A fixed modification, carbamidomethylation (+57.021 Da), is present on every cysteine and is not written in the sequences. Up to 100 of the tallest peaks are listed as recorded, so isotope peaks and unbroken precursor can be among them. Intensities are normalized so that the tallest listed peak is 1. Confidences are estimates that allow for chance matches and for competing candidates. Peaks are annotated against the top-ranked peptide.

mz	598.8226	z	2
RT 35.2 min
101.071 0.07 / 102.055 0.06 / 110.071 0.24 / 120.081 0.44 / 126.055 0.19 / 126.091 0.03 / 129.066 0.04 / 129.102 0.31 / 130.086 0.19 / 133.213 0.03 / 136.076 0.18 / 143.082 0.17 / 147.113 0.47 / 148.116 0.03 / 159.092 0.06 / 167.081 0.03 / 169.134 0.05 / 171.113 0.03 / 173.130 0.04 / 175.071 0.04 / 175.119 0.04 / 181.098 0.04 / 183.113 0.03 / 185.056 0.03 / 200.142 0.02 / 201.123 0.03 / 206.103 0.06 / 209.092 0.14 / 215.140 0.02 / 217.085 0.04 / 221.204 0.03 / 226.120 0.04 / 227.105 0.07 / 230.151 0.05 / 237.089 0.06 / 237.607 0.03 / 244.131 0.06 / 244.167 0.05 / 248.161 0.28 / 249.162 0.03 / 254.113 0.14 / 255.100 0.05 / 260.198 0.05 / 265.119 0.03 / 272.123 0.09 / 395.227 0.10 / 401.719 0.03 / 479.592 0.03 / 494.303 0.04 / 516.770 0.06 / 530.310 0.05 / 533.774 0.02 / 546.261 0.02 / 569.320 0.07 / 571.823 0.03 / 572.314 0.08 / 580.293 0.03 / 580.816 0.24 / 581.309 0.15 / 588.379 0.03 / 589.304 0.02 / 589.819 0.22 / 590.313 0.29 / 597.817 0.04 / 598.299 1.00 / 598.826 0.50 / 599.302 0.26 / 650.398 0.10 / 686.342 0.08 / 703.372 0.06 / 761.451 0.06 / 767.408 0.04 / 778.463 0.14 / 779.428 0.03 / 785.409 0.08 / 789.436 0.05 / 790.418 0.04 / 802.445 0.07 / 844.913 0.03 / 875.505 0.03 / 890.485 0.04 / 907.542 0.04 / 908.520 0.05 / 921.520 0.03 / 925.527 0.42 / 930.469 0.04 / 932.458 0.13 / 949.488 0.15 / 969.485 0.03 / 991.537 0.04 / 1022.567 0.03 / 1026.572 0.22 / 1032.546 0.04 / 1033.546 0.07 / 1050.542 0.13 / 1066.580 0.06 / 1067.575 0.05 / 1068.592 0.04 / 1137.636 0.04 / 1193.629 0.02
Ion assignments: 101.071 [Imm-Q], 120.081 [Imm-F], 129.102 [y1-H2O], 130.086 [y1-NH3], 143.082 [a1], 147.113 [y1], 148.116 [y1 M+1], 230.151 [y2-H2O], 244.131 [a2], 248.161 [y2], 249.162 [y2 M+1], 254.113 [b2-H2O], 255.100 [b2-NH3], 272.123 [b2], 395.227 [y3], 401.719 [b6²⁺], 494.303 [y4], 516.770 [b8-H2O²⁺], 589.819 [precursor-H2O²⁺], 590.313 [precursor-NH3²⁺], 598.826 [precursor²⁺], 650.398 [y5], 778.463 [y6], 785.409 [b6-NH3], 925.527 [y7], 932.458 [b7-NH3], 949.488 [b7], 1026.572 [y8], 1032.546 [b8-H2O], 1050.542 [b8]
Call: (ac)-QTFQRVFTK
How sure: almost certain, 99%
Mods: acetylation on the N-terminus | Molecular formula: C55H85N15O15 | Theoretical neutral mass: 1195.6350 Da | Explained intensity: 51% | Bonds covered: 8 of 8 | Species: Homo sapiens | Neutral mass: 1195.631 Da | Residues whose order the peaks leave open: none

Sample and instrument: Sample origin: Homo sapiens. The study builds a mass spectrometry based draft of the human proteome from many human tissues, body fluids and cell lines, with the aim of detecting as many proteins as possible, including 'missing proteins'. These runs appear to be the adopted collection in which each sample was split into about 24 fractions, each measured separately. The protein sample was treated with trypsin for digestion. Fragmentation = HCD.